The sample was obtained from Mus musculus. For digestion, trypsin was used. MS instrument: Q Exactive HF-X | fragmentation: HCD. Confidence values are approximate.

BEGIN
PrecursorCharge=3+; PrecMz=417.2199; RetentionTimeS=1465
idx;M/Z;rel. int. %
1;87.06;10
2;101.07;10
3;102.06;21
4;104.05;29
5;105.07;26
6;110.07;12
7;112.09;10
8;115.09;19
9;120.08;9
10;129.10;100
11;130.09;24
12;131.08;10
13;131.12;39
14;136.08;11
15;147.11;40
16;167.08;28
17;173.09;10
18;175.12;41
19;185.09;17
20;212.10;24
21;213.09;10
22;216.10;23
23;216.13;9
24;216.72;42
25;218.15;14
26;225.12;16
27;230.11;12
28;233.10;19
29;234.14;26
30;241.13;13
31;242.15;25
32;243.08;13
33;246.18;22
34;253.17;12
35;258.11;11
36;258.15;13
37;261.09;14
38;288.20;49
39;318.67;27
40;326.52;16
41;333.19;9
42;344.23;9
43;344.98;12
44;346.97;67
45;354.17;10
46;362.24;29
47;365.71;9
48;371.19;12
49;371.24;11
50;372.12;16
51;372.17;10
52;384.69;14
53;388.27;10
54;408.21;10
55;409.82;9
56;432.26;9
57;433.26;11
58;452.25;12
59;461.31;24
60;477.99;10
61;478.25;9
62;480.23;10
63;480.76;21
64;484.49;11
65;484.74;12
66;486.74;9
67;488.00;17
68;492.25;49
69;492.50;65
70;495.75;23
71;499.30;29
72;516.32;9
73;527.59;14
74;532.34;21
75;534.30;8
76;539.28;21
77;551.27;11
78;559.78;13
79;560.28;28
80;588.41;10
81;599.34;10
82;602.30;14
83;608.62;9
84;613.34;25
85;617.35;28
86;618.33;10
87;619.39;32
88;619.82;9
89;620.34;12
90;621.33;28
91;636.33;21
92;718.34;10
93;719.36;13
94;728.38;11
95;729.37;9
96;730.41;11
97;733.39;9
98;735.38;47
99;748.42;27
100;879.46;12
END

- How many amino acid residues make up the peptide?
  The peptide has 11 residues.

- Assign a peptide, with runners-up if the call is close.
  1) LQEMESAVKSK 99%

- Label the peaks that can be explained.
  immonium Q = 101.07; immonium E = 102.06; immonium M = 104.05; y1-18 = 129.10; y1-17 = 130.09; y1 = 147.11; y2-18 = 216.13; b2-17 = 225.12; y2 = 234.14; b2 = 242.15; y3-18 = 344.23; b3-17 = 354.17; y3 = 362.24; y7-18(2+) = 365.71; b3 = 371.19; y4 = 461.31; y9-18(2+) = 495.75; y5 = 532.34; y10-18(2+) = 559.78; y10-17(2+) = 560.28; y7-18 = 730.41; y7 = 748.42; y8 = 879.46
Probable co-eluting peptide: TRIQNPSAYAK (3+), giving y2 = 218.15; b2 = 258.15; b3 = 371.24; y4 = 452.25; b4 = 499.30; y5 = 539.28; b5 = 613.34; y6 = 636.33